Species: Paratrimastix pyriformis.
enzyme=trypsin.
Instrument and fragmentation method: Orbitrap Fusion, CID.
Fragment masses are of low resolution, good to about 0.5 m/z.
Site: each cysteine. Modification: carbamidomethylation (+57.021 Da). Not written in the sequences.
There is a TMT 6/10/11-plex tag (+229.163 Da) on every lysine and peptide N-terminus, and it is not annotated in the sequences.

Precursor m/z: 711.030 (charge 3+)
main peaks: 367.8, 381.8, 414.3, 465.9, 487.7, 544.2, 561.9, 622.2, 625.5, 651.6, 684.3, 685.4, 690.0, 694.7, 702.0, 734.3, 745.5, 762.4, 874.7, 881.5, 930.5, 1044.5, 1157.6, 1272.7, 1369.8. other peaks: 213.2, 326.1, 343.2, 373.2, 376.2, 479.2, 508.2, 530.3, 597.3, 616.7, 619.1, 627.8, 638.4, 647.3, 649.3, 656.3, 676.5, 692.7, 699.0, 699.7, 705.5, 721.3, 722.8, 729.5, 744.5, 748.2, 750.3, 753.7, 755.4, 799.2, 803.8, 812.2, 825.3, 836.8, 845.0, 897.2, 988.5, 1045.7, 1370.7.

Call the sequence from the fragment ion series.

The precursor is at m/z 711.030, its charge is 3+, and its neutral mass is 2130.068 Da.

y fragments, read from the C-terminus, starting with one water and one proton (19.018):
y? 508.2: +489.2 = residues left unassigned
y? 622.2: +114.0 = N
y? 721.3: +99.1 = V
y? 881.5: +160.2 = C(+57.02)
y? 1044.5: +163.0 = Y
y? 1157.6: +113.1 = L/I
y? 1272.7: +115.1 = D
y? 1369.8: +97.1 = P
MH+ exceeds the last y ion by 761.3, corresponding to residues left unassigned

b-ion series, N-terminus onward, starting at 1.007 (a proton):
b1 343.2: +342.2 = L/I with the terminal +229.16
b2 414.3: +71.1 = A
b4 625.5: +211.2 = a gap consistent with N + P
b5 762.4: +136.9 = H

Reading, N- to C-terminus: LA[211.2 Da]HPDLYCVN[489.2 Da] (unresolved stretches are given as masses). I and L are not distinguished.

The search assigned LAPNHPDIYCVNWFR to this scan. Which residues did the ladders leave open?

PN weighs 211.096, for the gap of 211.2.
WFR weighs 489.249, for the gap of 489.2.
Total: 2130.067 Da calculated, 2130.068 Da from the precursor.

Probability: 99%
Ion assignments: y3+ = 508.2, y4+ = 622.2, y5+ = 721.3, y6+ = 881.5, y7+ = 1044.5, y8+ = 1157.6, y9+ = 1272.7, y10+ = 1369.8, y10++ = 685.4, b1+ = 343.2, b2+ = 414.3, b4+ = 625.5, b5+ = 762.4, b5++ = 381.8, b7++ = 487.7, b8++ = 544.2, b11++ = 755.4, b12++ = 812.2, y9-H2O++ = 627.8, y10-H2O++ = 676.5, b5-H2O+ = 744.5, y7+ M+1 = 1045.7, y10+ M+1 = 1370.7